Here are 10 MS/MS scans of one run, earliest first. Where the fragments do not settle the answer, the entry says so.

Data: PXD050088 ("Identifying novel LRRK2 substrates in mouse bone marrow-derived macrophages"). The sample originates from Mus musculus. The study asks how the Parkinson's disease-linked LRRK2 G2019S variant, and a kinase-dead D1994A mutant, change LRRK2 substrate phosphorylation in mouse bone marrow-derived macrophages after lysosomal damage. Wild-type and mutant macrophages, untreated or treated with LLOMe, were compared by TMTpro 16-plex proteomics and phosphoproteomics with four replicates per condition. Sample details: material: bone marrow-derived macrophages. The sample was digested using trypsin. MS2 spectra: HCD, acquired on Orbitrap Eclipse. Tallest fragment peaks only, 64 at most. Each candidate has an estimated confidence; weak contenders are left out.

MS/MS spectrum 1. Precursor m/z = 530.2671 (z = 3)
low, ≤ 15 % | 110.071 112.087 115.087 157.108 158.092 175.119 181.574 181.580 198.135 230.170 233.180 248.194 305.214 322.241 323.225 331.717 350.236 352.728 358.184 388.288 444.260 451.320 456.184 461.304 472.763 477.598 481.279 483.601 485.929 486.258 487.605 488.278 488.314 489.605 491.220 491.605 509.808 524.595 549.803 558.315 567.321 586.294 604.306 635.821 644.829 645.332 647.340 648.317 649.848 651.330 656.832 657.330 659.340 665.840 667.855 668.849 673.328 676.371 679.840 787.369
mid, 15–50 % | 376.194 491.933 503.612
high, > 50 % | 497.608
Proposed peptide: (tmtpro)-SRRNS(ph)LDGGSR
Match probability: 98%
Competing matches: -
Elemental formula: C53[13C]7H107N22[15N]2O24P; Mass error: -0.5 ppm; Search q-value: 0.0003
Fragment ions: immonium R-NH3 (112.087), y(1)-H2O (157.108), y(1)-NH3 (158.092), y(1) (175.119), cleaved tag (305.214), b(3)++ (352.728), y(4)-H2O (358.184), y(4) (376.194), b(5)-H3PO4++ (444.260), y(5) (491.220), precursor-H3PO4+++ (497.608), precursor-NH3+++ (524.595), b(7)-H3PO4++ (558.315), y(6)-H2O (586.294), y(6) (604.306), b(8)++ (635.821), y(7)-H3PO4 (673.328), y(8)-H3PO4 (787.369)

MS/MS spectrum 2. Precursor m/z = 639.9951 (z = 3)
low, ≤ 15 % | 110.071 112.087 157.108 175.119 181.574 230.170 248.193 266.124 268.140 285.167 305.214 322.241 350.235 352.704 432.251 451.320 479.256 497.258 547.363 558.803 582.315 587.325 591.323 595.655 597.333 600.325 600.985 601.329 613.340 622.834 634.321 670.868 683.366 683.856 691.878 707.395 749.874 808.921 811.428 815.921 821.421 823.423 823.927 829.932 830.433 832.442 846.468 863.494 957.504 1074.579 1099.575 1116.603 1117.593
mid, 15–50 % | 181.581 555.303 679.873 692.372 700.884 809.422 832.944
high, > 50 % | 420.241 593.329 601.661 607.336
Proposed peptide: (tmtpro)-DQRPSS(ph)PIRHQGR
Match probability: 80%
Competing matches: (tmtpro)-DQRPS(ph)SPIRHQGR 5%
Fragment ions, assuming the first: immonium H (110.071), immonium R-NH3 (112.087), y(1)-H2O (157.108), y(1) (175.119), cleaved tag (305.214), b(3)++ (352.704), b(1) (420.241), y(7)++ (432.251), b(6)-H3PO4++ (479.256), y(4) (497.258), y(10)-H3PO4++ (558.803), precursor-H3PO4+++ (607.336), precursor-NH3+++ (634.321), y(12)-H3PO4++ (700.884), y(12)++ (749.874), y(7)-NH3 (846.468), y(7) (863.494), b(6)-H3PO4 (957.504), y(10)-H3PO4 (1116.603)

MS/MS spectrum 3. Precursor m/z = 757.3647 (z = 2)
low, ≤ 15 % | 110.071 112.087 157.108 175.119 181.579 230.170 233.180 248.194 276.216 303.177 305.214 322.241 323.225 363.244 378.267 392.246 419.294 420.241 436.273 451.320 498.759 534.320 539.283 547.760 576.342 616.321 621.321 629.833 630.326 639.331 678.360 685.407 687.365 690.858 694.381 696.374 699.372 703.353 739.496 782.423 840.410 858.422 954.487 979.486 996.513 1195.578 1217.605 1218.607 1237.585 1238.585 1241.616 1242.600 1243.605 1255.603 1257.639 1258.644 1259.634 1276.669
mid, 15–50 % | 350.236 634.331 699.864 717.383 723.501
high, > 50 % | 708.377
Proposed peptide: (tmtpro)-DRHS(ph)PFSQR
Match probability: 99%
Competing matches: -
Elemental formula: C55[13C]7H98N19[15N]2O21P; Mass error: -0.7 ppm; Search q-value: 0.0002
Fragment ions: immonium H (110.071), immonium R-NH3 (112.087), y(1)-H2O (157.108), y(1) (175.119), y(2) (303.177), cleaved tag (305.214), a(1) (392.246), b(1) (420.241), y(8)-H3PO4++ (498.759), b(2) (576.342), y(5)-H2O (616.321), b(8)-H3PO4++ (621.321), y(5) (634.331), a(3) (685.407), b(3)-NH3 (696.374), y(6)-H3PO4 (703.353), precursor-H3PO4++ (708.377), b(4)-H3PO4 (782.423), y(7)-H3PO4 (840.410), y(8)-H3PO4 (996.513)

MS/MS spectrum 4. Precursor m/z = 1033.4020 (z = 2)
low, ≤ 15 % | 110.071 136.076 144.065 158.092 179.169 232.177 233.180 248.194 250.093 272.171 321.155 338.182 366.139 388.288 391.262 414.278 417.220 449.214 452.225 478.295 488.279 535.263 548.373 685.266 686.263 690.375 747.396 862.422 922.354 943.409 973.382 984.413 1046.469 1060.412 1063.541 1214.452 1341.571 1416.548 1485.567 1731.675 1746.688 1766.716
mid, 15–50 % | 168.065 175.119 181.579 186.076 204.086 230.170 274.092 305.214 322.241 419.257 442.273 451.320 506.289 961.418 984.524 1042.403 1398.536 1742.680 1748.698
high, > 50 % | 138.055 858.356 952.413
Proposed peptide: (tmtpro)-NSPSGDS(ph)DC(cam)YM(ox)NYR
Match probability: 99%
Competing matches: -
Elemental formula: C74[13C]7H122N21[15N]2O34PS2; Mass error: +0.7 ppm
Fragment ions: immonium Y (136.076), y(1)-NH3 (158.092), y(1) (175.119), cleaved tag (305.214), y(2)-NH3 (321.155), y(2) (338.182), a(1) (391.262), b(1) (419.257), y(3) (452.225), a(2) (478.295), b(2)-H2O (488.279), b(2) (506.289), y(4)-CH4SO (535.263), b(4) (690.375), b(5) (747.396), y(6)-CH4SO (858.356), b(6) (862.422), y(6) (922.354), y(7)-CH4SO (973.382), precursor-H3PO4++ (984.413), b(8)-H3PO4 (1046.469)

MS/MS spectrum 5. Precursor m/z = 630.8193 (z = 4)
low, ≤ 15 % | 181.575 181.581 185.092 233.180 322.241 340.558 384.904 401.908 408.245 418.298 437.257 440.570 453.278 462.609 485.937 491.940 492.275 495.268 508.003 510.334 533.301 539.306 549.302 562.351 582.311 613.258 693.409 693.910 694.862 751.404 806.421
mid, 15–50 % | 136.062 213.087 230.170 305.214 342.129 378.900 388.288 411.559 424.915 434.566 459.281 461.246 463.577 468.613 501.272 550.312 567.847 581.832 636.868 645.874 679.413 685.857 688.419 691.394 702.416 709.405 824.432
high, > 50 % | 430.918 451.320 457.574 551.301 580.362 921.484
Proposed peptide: (tmtpro)-RK(tmtpro)GS(ph)DS(ph)SIPDEEK(tmtpro)
Match probability: 50%
Competing matches: (tmtpro)-RK(tmtpro)GS(ph)DSS(ph)IPDEEK(tmtpro) 45%
Fragment ions, assuming the first: cleaved tag (305.214), internal PDE (342.129), b(5)+++ (411.559), y(1) (451.320), y(5)++ (461.246), b(4)-H3PO4++ (510.334), b(4)-H2O++ (550.312), y(2)-H2O (562.351), b(5)-H3PO4++ (567.847), y(2) (580.362), y(3)-H2O (691.394), b(7)-H3PO4++ (694.862), y(3) (709.405), b(8)-H3PO4++ (751.404), y(4)-H2O (806.421), y(4) (824.432), y(5) (921.484)

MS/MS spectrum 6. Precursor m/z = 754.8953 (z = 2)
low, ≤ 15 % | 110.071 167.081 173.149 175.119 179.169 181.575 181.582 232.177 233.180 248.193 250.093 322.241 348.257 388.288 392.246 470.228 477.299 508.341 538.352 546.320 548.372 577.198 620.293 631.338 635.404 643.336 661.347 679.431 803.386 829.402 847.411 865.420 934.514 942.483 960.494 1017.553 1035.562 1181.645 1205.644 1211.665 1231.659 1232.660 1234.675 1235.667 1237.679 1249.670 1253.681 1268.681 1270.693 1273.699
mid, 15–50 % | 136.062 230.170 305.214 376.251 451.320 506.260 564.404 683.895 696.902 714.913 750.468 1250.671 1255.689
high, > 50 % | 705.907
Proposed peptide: (tmtpro)-ATS(ph)DADLK(tmtpro)
Match probability: 99%
Competing matches: -
Elemental formula: C49[13C]14H108N11[15N]4O24P; Mass error: -1.3 ppm; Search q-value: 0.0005
Fragment ions: cleaved tag (305.214), a(1) (348.257), b(1) (376.251), y(1) (451.320), b(2) (477.299), b(3)-H3PO4 (546.320), y(2) (564.404), b(4)-H3PO4 (661.347), y(3) (679.431), precursor-H3PO4++ (705.907), y(4) (750.468), b(6)-H3PO4 (847.411), y(6)-H3PO4 (934.514), b(7)-H3PO4 (960.494), y(7)-H3PO4 (1035.562)

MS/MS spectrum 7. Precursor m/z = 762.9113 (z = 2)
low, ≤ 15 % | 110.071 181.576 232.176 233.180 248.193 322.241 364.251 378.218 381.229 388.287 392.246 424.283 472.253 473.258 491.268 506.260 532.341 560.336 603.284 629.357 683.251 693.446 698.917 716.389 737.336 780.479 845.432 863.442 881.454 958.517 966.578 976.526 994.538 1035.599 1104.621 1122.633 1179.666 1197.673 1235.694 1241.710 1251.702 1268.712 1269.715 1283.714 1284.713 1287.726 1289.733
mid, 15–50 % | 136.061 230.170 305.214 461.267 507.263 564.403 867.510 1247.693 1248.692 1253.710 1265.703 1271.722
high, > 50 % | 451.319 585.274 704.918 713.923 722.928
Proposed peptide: (tmtpro)-SS(ph)VSSEIK(tmtpro)
Match probability: 99%
Competing matches: -
Elemental formula: C50[13C]14H112N11[15N]4O24P; Mass error: -0.8 ppm; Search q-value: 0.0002
Fragment ions: cleaved tag (305.214), a(1) (364.251), b(1) (392.246), y(1) (451.319), b(2)-H3PO4 (461.267), b(3)-H3PO4 (560.336), y(2) (564.403), y(3) (693.446), precursor-H3PO4++ (713.923), y(4) (780.479), b(6)-H3PO4 (863.442), y(5) (867.510), y(6) (966.578), b(7)-H3PO4 (976.526), y(7)-H3PO4 (1035.599)

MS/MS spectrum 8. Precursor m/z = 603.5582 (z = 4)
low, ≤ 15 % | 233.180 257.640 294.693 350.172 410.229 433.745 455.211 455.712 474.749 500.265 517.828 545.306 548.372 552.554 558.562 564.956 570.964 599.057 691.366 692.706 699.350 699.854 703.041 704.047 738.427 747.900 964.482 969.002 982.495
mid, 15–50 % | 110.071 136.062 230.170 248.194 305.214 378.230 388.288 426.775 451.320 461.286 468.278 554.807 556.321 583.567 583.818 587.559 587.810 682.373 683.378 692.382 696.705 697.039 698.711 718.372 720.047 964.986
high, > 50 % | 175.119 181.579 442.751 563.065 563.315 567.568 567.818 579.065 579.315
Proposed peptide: (tmtpro)-K(tmtpro)DS(ph)ISEDEM(ox)VLRER
Match probability: 90%
Competing matches: -
Elemental formula: C85[13C]14H170N23[15N]4O37PS; Mass error: -1.0 ppm
Fragment ions: y(1) (175.119), cleaved tag (305.214), y(6)-CH4SO++ (378.230), y(6)++ (410.229), b(2)++ (426.775), y(7)-CH4SO++ (442.751), b(3)-H3PO4++ (461.286), y(7)++ (474.749), b(4)-H3PO4++ (517.828), y(4)-NH3 (556.321), precursor-H3PO4++++ (579.065), precursor-H3PO4++++ M+1 (579.315), precursor-CH4SO++++ (587.559), precursor-CH4SO++++ M+1 (587.810), precursor-H2O++++ (599.057), b(7)-H3PO4++ (683.378), b(8)-H3PO4++ (747.900)

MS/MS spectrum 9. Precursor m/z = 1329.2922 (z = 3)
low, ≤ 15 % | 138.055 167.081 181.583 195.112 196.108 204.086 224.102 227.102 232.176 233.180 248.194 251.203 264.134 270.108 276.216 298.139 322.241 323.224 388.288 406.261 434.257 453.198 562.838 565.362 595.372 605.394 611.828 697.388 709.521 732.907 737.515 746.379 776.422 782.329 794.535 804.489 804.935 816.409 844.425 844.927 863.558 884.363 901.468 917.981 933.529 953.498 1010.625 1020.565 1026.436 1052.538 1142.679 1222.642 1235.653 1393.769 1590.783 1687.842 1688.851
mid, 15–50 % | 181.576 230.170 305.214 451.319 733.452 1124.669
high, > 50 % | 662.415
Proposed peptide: (tmtpro)-K(tmtpro)GS(ph)FNPGDASGPEAAGS(ph)PPEEGGTSEAAPNK(tmtpro)
Match probability: 99%
Competing matches: -
Elemental formula: C145[13C]21H262N38[15N]6O64P2; Mass error: -1.3 ppm
Fragment ions: internal PP (195.112), internal PE (227.102), internal PGD (270.108), internal PEA (298.139), cleaved tag (305.214), y(1) (451.319), internal PPEE (453.198), b(5)-H3PO4++ (562.838), y(2) (565.362), b(5)++ (611.828), y(3) (662.415), b(8)-H3PO4++ (697.388), a(1) (709.521), b(9)-H3PO4++ (732.907), y(4) (733.452), b(1) (737.515), b(8)++ (746.379), b(10)-H3PO4++ (776.422), b(2) (794.535), y(5) (804.489), b(11)-H3PO4++ (804.935), b(10)-H2O++ (816.409), y(14)++ (844.425), y(14)++ M+1 (844.927), b(3)-H3PO4 (863.558), b(13)-H3PO4++ (917.981), y(6) (933.529), b(14)-H3PO4++ (953.498), b(4)-H3PO4 (1010.625), y(7) (1020.565), b(5)-H3PO4 (1124.669), b(5) (1222.642), y(10) (1235.653), b(8)-H3PO4 (1393.769), y(13) (1590.783), y(14) (1687.842), y(14) M+1 (1688.851)

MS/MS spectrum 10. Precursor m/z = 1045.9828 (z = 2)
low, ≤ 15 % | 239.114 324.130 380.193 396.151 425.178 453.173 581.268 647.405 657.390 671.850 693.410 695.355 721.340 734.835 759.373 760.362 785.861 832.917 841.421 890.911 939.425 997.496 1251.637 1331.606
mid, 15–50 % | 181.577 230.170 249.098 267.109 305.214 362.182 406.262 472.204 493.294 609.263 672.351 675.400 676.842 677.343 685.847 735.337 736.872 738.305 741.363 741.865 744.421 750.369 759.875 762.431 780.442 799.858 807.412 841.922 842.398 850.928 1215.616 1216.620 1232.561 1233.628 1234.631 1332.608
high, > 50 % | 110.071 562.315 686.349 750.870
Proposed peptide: (tmtpro)-TSSISPS(ph)TGEHELSAGF
Match probability: 45%
Competing matches: (tmtpro)-TSSIS(ph)PSTGEHELSAGF 20%; (tmtpro)-TSSISPST(ph)GEHELSAGF 20%; (tmtpro)-TSS(ph)ISPSTGEHELSAGF 10%
Fragment ions, assuming the first: immonium H (110.071), cleaved tag (305.214), internal GEH (324.130), internal HEL-H2O (362.182), internal HEL (380.193), internal EHE (396.151), b(1) (406.262), internal TGEH (425.178), internal GEHE (453.173), b(2) (493.294), b(3)-H2O (562.315), b(4)-H2O (675.400), b(11)-H3PO4++ (685.847), b(4) (693.410), b(11)++ (734.835), b(11)++ M+1 (735.337), b(12)-H3PO4++ (750.369), y(7) (760.362), b(5)-H2O (762.431), b(5) (780.442), b(10)-H3PO4 (1233.628), b(10) (1331.606)